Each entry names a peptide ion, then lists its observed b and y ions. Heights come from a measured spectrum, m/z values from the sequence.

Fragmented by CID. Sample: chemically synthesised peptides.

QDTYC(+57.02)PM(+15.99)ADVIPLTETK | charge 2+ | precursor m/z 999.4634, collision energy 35
1750.766 : 10 "b15" | 1653.786 : 20 "y14" | 1621.724 : 10 "b14" | 1520.676 : 20 "b13" | 1490.723 : 110 "y13"
1330.692 : 490 "y12" | 1310.539 : 290 "b11" | 1197.455 : 40 "b10" | 1098.387 : 20 "b9" | 1086.604 : 40 "y10"
1015.567 : 70 "y9" | 983.360 : 20 "b8" | 900.540 : 50 "y8" | 877.921 : 40 "y15++" | 827.397 : 10 "y14++"
801.472 : 130 "y7" | 745.865 : 90 "y13++" | 688.388 : 999 "y6" | 668.234 : 70 "b5" | 665.850 : 80 "y12++"
591.335 : 20 "y5" | 508.204 : 40 "b4" | 478.251 : 50 "y4" | 377.203 : 10 "y3"

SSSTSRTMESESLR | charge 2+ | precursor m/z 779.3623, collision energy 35
1383.606 : 378 "b13" | 1270.522 : 189 "b12" | 1183.490 : 783 "b11" | 1054.447 : 135 "b10" | 967.415 : 945 "b9"
952.440 : 810 "y8" | 851.393 : 378 "y7" | 838.372 : 135 "b8" | 735.846 : 122 "y13++" | 720.352 : 297 "y6"
707.332 : 108 "b7" | 692.306 : 135 "b13++" | 648.814 : 135 "y11++" | 635.764 : 54 "b12++" | 606.284 : 230 "b6"
598.290 : 149 "y10++" | 592.248 : 270 "b11++" | 591.310 : 999 "y5" | 554.774 : 27 "y9++" | 527.727 : 13 "b10++"
504.278 : 216 "y4" | 484.211 : 13 "b9++" | 476.724 : 13 "y8++" | 450.183 : 27 "b5" | 375.235 : 607 "y3"
288.203 : 27 "y2"

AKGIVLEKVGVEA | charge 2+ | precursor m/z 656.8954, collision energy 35
1113.651 : 607 "y11" | 1094.693 : 266 "b11" | 1056.630 : 76 "y10" | 995.625 : 76 "b10" | 943.546 : 999 "y9"
938.603 : 240 "b9" | 844.477 : 898 "y8" | 839.535 : 215 "b8" | 731.393 : 506 "y7" | 711.440 : 291 "b7"
621.377 : 519 "y12++" | 612.372 : 619 "b12++" | 602.351 : 316 "y6" | 582.397 : 417 "b6" | 557.329 : 76 "y11++"
547.850 : 341 "b11++" | 528.819 : 89 "y10++" | 498.316 : 63 "b10++" | 474.256 : 101 "y5" | 472.277 : 63 "y9++"
469.805 : 177 "b9++" | 469.313 : 354 "b5" | 420.271 : 13 "b8++" | 375.187 : 25 "y4" | 370.245 : 177 "b4"
366.200 : 13 "y7++" | 356.224 : 25 "b7++" | 318.166 : 25 "y3" | 301.679 : 38 "y6++" | 257.161 : 25 "b3"
219.098 : 38 "y2" | 200.139 : 51 "b2"

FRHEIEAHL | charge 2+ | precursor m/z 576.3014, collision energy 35
883.442 : 500 "b7" | 848.426 : 90 "y7" | 812.405 : 310 "b6" | 711.367 : 60 "y6" | 683.362 : 100 "b5"
582.325 : 20 "y5" | 570.278 : 50 "b4" | 510.754 : 999 "b8++" | 502.767 : 10 "y8++" | 469.241 : 60 "y4"
442.225 : 60 "b7++" | 441.236 : 50 "b3" | 406.706 : 30 "b6++" | 342.185 : 10 "b5++" | 340.198 : 160 "y3"
304.177 : 50 "b2" | 269.161 : 130 "y2"

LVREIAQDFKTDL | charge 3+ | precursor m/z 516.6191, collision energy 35
1072.579 : 10 "b9" | 937.463 : 30 "y8" | 925.510 : 30 "b8" | 866.425 : 160 "y7" | 810.483 : 70 "b7"
738.367 : 779 "y6" | 717.883 : 150 "y12++" | 708.878 : 999 "b12++" | 682.425 : 480 "b6" | 668.349 : 390 "y11++"
651.364 : 120 "b11++" | 623.340 : 330 "y5" | 611.388 : 210 "b5" | 600.840 : 20 "b10++" | 536.793 : 40 "b9++"
498.303 : 190 "b4" | 476.271 : 130 "y4" | 469.235 : 140 "y8++" | 463.259 : 280 "b8++" | 433.716 : 320 "y7++"
405.745 : 400 "b7++" | 369.261 : 90 "b3" | 348.177 : 80 "y3" | 341.716 : 120 "b6++" | 312.174 : 20 "y5++"
306.197 : 40 "b5++" | 247.129 : 30 "y2" | 213.160 : 70 "b2" | 185.134 : 60 "b3++"

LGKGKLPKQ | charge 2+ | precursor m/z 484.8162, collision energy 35
855.541 : 30 "y8" | 822.556 : 270 "b8" | 798.520 : 40 "y7" | 694.461 : 20 "b7" | 670.425 : 460 "y6"
613.403 : 70 "y5" | 597.408 : 360 "b6" | 484.324 : 20 "b5" | 428.274 : 509 "y8++" | 411.782 : 999 "b8++"
399.763 : 509 "y7++" | 372.224 : 370 "y3" | 356.229 : 70 "b4" | 347.734 : 30 "b7++" | 299.208 : 90 "b3"
275.171 : 30 "y2" | 171.113 : 10 "b2" | 147.076 : 80 "y1"

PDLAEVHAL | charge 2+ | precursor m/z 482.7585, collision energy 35
867.457 : 240 "y8" | 833.415 : 80 "b8" | 762.378 : 190 "b7" | 752.430 : 659 "y7" | 639.346 : 619 "y6"
625.319 : 230 "b6" | 568.309 : 350 "y5" | 526.251 : 240 "b5" | 439.266 : 430 "y4" | 417.211 : 999 "b8++"
397.208 : 160 "b4" | 381.693 : 809 "b7++" | 376.719 : 20 "y7++" | 340.198 : 340 "y3" | 326.171 : 360 "b3"
284.658 : 20 "y5++" | 213.087 : 609 "b2" | 203.139 : 100 "y2"